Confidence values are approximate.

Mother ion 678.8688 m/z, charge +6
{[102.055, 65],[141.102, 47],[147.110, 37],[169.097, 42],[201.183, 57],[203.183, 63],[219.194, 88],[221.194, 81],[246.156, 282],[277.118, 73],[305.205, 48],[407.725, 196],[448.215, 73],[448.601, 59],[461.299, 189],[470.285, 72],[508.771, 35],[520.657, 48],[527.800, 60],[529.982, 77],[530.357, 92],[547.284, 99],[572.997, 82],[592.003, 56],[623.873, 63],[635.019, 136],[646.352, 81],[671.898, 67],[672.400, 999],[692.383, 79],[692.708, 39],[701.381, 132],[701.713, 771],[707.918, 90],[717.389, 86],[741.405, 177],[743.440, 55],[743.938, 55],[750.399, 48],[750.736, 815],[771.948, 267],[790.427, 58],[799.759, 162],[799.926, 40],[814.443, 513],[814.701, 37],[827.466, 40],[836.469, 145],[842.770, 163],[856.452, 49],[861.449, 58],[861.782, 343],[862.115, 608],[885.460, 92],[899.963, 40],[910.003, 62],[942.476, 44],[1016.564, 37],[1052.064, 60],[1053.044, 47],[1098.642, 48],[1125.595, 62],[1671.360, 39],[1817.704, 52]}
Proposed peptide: [iTRAQ8plex]-SK[iTRAQ8plex]DDTK[iTRAQ8plex]EGEEAFFEGAAPK[iTRAQ8plex]PAVVSDAR
Confidence in the match: almost certain
Theoretical neutral mass: 4067.1886 Da
Precursor error: -4.8 ppm
Residues whose order the peaks leave open: S1-D3, T5-K6, S24-D25, A26-R27
Identified fragments:
672.400	y10++
750.736	b12+++
701.713	b11+++
862.115	b15+++ M+1
814.443	y8
861.782	b15+++
246.156	y2
771.948	y13++
407.725	y8++
842.770	b14+++
799.759	b13+++
836.469	y14++
635.019	b9+++
547.284	y5
530.357	internal-PK[iTRAQ8plex]
885.460	b16+++
707.918	y11++
717.389	y7
572.997	b7+++
646.352	y6
529.982	b6+++
448.215	y4
277.118	internal-FE
470.285	b3++
102.055	imm(E)
623.873	y9++
1125.595	b12++
910.003	y15++
527.800	b4++
1052.064	b11++
448.601	y10+++
592.003	b8+++
743.938	y12++ M+1
743.440	y12++
141.102	internal-AP-CO
169.097	internal-AP
827.466	y14-H2O++
1016.564	b10++

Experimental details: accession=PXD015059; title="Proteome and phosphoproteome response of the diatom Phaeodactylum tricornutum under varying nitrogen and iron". The sample originates from Phaeodactylum tricornutum. Recorded for this sample: material: cells; fraction: fraction 1. The mass spectrometer used for acquisition was LTQ Orbitrap Velos.